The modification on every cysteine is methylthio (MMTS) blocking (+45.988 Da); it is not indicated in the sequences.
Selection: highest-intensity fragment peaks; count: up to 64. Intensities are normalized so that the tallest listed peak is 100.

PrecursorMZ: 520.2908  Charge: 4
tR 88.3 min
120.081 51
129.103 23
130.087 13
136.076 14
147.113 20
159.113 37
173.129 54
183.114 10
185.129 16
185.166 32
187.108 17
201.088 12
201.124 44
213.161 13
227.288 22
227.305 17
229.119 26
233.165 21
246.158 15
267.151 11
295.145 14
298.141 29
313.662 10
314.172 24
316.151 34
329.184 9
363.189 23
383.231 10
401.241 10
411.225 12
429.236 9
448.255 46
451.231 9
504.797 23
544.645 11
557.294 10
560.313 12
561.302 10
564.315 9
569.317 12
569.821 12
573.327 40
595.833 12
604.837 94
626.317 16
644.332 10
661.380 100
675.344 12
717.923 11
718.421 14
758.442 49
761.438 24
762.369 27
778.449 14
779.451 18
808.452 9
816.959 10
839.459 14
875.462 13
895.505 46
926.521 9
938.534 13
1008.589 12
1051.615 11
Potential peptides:
1) LDSLQSLLAEIHGKPISEK [near certain]
Calculated mass: 2077.1419 Da | Precursor mass error: -3.8 ppm | Share of listed intensity explained: 63% | Measured neutral mass: 2077.134 Da | Order taken from the database: L1-D2, G13-K14, P15-I16, S17-E18
Interpreted peaks: 147.113 y1 +K, 363.189 y3 +SE, 573.327 y5 +PI, 758.442 y7 +GK, 895.505 y8 +H, 448.255 y8++, 1008.589 y9 +I, 504.797 y9++, 569.317 y10++ +E, 604.837 y11++ +A, 661.380 y12++ +L, 717.923 y13++ +L, 761.438 y14++ +S, 229.119 b2 +LD, 316.151 b3 +S, 429.236 b4 +L, 557.294 b5 +Q, 644.332 b6 +S, 129.103 y1-H2O, 130.087 y1-NH3, 560.313 y10-H2O++, 595.833 y11-H2O++, 816.959 y15-NH3++, 298.141 b3-H2O, 411.225 b4-H2O, 626.317 b6-H2O, 201.124 a2, 401.241 a4, 185.129 LA internal, 201.088 AE internal, 314.172 LAE internal, 329.184 SLQ internal, 451.231 AEIH internal, 569.821 y10++ 13C, 718.421 y13++ 13C

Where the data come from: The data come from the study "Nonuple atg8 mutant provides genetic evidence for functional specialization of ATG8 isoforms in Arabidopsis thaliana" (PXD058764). The sample derives from Arabidopsis thaliana. The sample: strain: Col-0; material: seedlings, 7-day-old; extract: streptavidin pull-down of biotinylated proteins, on-bead trypsin digest. Digestion of the proteins employed trypsin. These are HCD spectra acquired on Orbitrap Exploris 480.